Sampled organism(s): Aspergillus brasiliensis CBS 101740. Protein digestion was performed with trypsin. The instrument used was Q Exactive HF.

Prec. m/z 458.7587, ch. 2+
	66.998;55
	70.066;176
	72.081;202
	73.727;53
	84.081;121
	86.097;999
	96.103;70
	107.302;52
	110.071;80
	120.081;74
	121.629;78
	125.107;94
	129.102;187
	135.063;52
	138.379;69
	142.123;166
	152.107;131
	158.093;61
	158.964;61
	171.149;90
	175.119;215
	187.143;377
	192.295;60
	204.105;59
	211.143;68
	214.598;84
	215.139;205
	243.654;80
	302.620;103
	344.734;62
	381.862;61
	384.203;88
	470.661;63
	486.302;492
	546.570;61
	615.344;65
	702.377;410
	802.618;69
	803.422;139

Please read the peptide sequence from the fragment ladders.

The precursor is at m/z 458.7587, its charge is 2+, and its neutral mass is 915.503 Da.

Beginning at water plus a proton (19.018), read the y ions from the C-terminus:
y1 175.119: +156.101 = R
y ion 486.302: +311.183 = a gap (residues unknown)
y ion 615.344: +129.042 = E
y ion 702.377: +87.033 = S
y ion 803.422: +101.045 = T
End of the y ladder to MH+: 113.09 = L/I

What the steps support is LTSE(311.183 Da)R; they leave the rest open. Leu and Ile weigh the same, so both are written L.

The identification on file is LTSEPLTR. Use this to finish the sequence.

The gap of 311.183 is PLT, calculated 311.185.
Its calculated mass is 915.503 Da, and the precursor gives 915.503.

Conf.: 99%
Peaks accounted for: immonium P 70.066, immonium L/I 86.097, y(1)-NH3 158.093, y(1) 175.119, a(2) 187.143, int PL 211.143, b(2) 215.139, y(4)++ 243.654, y(4) 486.302, y(5) 615.344, y(6) 702.377, y(7) 803.422